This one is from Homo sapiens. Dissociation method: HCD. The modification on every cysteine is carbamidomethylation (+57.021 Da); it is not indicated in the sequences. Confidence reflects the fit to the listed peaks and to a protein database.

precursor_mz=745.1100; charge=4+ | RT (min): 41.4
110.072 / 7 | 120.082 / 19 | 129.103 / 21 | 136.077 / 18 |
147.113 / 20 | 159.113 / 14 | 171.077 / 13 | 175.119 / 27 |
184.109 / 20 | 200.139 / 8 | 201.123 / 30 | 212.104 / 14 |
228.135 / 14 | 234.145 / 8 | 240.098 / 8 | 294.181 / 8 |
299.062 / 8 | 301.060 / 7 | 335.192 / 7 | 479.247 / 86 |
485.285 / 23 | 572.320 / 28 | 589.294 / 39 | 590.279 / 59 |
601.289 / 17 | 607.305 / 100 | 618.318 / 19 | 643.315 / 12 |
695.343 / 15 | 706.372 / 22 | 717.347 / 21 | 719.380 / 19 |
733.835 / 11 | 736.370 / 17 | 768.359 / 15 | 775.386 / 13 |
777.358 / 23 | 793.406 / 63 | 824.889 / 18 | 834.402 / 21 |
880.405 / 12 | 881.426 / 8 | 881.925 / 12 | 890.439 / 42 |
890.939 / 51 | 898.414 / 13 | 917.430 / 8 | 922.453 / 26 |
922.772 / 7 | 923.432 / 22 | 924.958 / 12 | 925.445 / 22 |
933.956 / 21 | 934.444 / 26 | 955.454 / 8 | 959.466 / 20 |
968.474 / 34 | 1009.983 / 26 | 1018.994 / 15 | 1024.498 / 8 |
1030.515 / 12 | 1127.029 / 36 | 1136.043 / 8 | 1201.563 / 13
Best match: STQTAEDKEEPLHSIISSTESVQGSTSK isolated at M+1
Est. probability: 90%
Formula: C122H202N34O52
Monoisotopic mass: 2975.4207 Da
Intensity explained: 63%
From protein: Heat shock protein 75 kDa, mitochondrial (TRAP1, Q12931)
Protein positions: 60-87
Observed mass: 2976.411 Da (M+1 peak)
Stretches of unproven order: S1-H13, S18-T19, G24-S25
Annotation:
110.07 → imm H
129.10 → y1-H2O
147.11 → y1
171.08 → b2-H2O
200.14 → internal VQ-CO
201.12 → internal SI
228.14 → internal VQ
234.15 → y2
335.19 → y3
479.25 → y5
589.29 → y6-H2O
590.28 → y6-NH3
607.31 → y6
706.37 → y7
733.84 → b13++
768.36 → b14-H2O++
775.39 → y8-H2O
777.36 → b14++
793.41 → y8
824.89 → b15-H2O++
881.43 → b25+++
881.93 → b16-NH3++
890.44 → b16++
890.94 → b16++ isotope
922.45 → y9
924.96 → b17-H2O++
925.45 → b17-NH3++
933.96 → b17++
968.47 → b18-H2O++
1018.99 → b19-H2O++
1127.03 → b21-H2O++
1136.04 → b21++